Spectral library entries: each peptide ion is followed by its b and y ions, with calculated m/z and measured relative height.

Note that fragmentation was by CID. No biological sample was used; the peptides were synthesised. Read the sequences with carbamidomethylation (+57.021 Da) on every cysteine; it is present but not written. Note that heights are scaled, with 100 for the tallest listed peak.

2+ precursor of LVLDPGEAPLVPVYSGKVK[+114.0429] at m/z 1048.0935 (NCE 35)
360.224	1 y(2)
441.271	2 b(4)
538.324	1 b(5)
545.341	2 y(4)
632.373	8 y(5)
650.885	2 y(11)^2+
686.403	1 y(12)^2+
724.388	6 b(7)
779.435	4 y(14)^2+
795.436	26 y(6)
827.962	71 y(15)^2+
885.475	6 y(16)^2+
892.477	4 b(9)
894.504	2 y(7)
918.019	1 b(18)^2+
942.017	3 y(17)^2+
991.557	100 y(8)
1005.562	5 b(10)
1090.625	7 y(9)
1104.630	30 b(11)
1201.683	12 b(12)
1203.710	1 y(10)
1300.762	42 y(11)
1371.799	13 y(12)
1463.814	2 b(14)
1500.842	1 y(13)
1557.864	1 y(14)
1654.916	7 y(15)
1769.943	1 y(16)
1835.031	3 b(18)

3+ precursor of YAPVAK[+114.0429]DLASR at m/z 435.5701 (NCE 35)
235.108	19 b(2)
262.151	2 y(2)
333.188	10 y(3)
402.222	4 y(6)^2+
446.272	3 y(4)
487.275	5 y(8)^2+
502.266	3 b(5)
522.280	1 b(9)^2+
535.801	100 y(9)^2+
561.299	4 y(5)
571.320	3 y(10)^2+

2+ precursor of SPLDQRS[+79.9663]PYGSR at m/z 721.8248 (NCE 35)
262.151	3 y(2)
319.172	11 y(3)
373.647	3 y(6)^2+
413.203	18 b(4)
451.698	4 y(7)^2+
481.211	2 b(8)^2+
515.727	7 y(8)^2+
541.262	3 b(5)
562.742	2 b(9)^2+
573.240	27 y(9)^2+
579.289	100 y(5)
591.253	6 b(10)^2+
629.782	89 y(10)^2+
634.769	5 b(11)^2+
678.309	13 y(11)^2+
697.363	17 b(6)
746.287	4 y(6)
864.361	11 b(7)
902.388	3 y(7)
1030.447	18 y(8)
1124.477	6 b(9)
1145.474	2 y(9)
1181.499	3 b(10)
1268.531	4 b(11)

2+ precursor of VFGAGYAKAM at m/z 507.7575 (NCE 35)
150.058	3 y(1)
221.095	7 y(2)
247.144	24 b(2)
304.166	14 b(3)
349.190	7 y(3)
375.203	14 b(4)
384.689	1 y(8)^2+
420.228	16 y(4)
432.224	5 b(5)
433.232	6 b(9)^2+
458.223	7 y(9)^2+
583.291	10 y(5)
595.287	9 b(6)
640.312	51 y(6)
666.325	7 b(7)
711.349	9 y(7)
768.371	100 y(8)
794.420	13 b(8)
865.457	22 b(9)
915.439	6 y(9)

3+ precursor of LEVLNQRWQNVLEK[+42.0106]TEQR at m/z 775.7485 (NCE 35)
243.134	11 b(2)
303.178	14 y(2)
342.202	12 b(3)
352.190	3 y(5)^2+
416.712	3 y(6)^2+
427.248	4 b(7)^2+
432.220	17 y(3)
455.286	7 b(4)
473.254	10 y(7)^2+
520.288	6 b(8)^2+
522.788	3 y(8)^2+
533.268	47 y(4)
569.329	8 b(5)
579.809	3 y(9)^2+
584.317	12 b(9)^2+
641.339	40 b(10)^2+
643.839	6 y(10)^2+
690.873	75 b(11)^2+
697.388	9 b(6)
703.373	45 y(5)
736.878	12 y(11)^2+
747.415	52 b(12)^2+
811.936	15 b(13)^2+
814.929	22 y(12)^2+
832.416	76 y(6)
853.489	9 b(7)
878.958	25 y(13)^2+
896.989	43 b(14)^2+
935.980	71 y(14)^2+
945.500	94 y(7)
947.513	33 b(15)^2+
992.522	60 y(15)^2+
1012.034	17 b(16)^2+
1039.568	12 b(8)
1042.056	100 y(16)^2+
1044.568	10 y(8)
1076.063	24 b(17)^2+
1106.577	9 y(17)^2+
1158.611	16 y(9)
1167.627	10 b(9)
1281.670	3 b(10)
1286.670	2 y(10)
1380.738	10 b(11)
1493.822	5 b(12)
1622.865	1 b(13)

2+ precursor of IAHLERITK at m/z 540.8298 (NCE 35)
248.160	4 y(2)
322.187	14 b(3)
361.245	4 y(3)
417.253	4 b(7)^2+
435.271	5 b(4)
448.769	100 y(7)^2+
467.777	11 b(8)^2+
484.288	21 y(8)^2+
517.346	11 y(4)
564.314	5 b(5)
646.388	18 y(5)
720.415	4 b(6)
759.472	27 y(6)
833.499	9 b(7)
896.531	5 y(7)
934.547	11 b(8)

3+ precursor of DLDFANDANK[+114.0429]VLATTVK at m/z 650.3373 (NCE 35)
229.118	11 b(2)
316.703	1 y(6)^2+
344.145	15 b(3)
347.229	2 y(3)
366.237	1 y(7)^2+
448.277	7 y(4)
487.306	7 y(8)^2+
491.214	6 b(4)
519.314	23 y(5)
544.327	6 y(9)^2+
562.251	7 b(5)
579.846	5 y(10)^2+
609.773	25 b(10)^2+
632.398	59 y(6)
637.359	8 y(11)^2+
659.307	5 b(11)^2+
676.294	2 b(6)
694.381	16 y(12)^2+
715.849	11 b(12)^2+
729.899	40 y(13)^2+
731.466	19 y(7)
751.368	4 b(13)^2+
791.321	2 b(7)
801.892	2 b(14)^2+
803.433	71 y(14)^2+
852.415	7 b(15)^2+
860.947	100 y(15)^2+
862.358	3 b(8)
901.950	2 b(16)^2+
917.489	1 y(16)^2+
976.401	4 b(9)
1087.647	1 y(9)
1218.539	2 b(10)

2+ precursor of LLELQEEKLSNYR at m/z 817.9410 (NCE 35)
338.182	11 y(2)
356.218	24 b(3)
452.225	15 y(3)
455.243	1 y(7)^2+
469.302	10 b(4)
519.764	2 y(8)^2+
539.257	94 y(4)
583.794	8 y(9)^2+
597.361	7 b(5)
640.336	91 y(10)^2+
652.341	87 y(5)
704.857	71 y(11)^2+
726.403	11 b(6)
761.399	26 y(12)^2+
780.436	69 y(6)
855.446	15 b(7)
909.479	78 y(7)
983.541	10 b(8)
1038.521	100 y(8)
1096.625	40 b(9)
1166.580	66 y(9)
1183.657	9 b(10)
1279.664	27 y(10)
1297.700	5 b(11)
1408.707	16 y(11)
1460.763	4 b(12)

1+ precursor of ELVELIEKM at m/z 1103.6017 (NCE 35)
342.202	30 b(3)
407.196	7 y(3)
471.245	28 b(4)
520.280	29 y(4)
584.329	94 b(5)
633.364	40 y(5)
697.413	100 b(6)
762.407	24 y(6)
826.456	70 b(7)
861.475	14 y(7)
954.551	27 b(8)
974.559	7 y(8)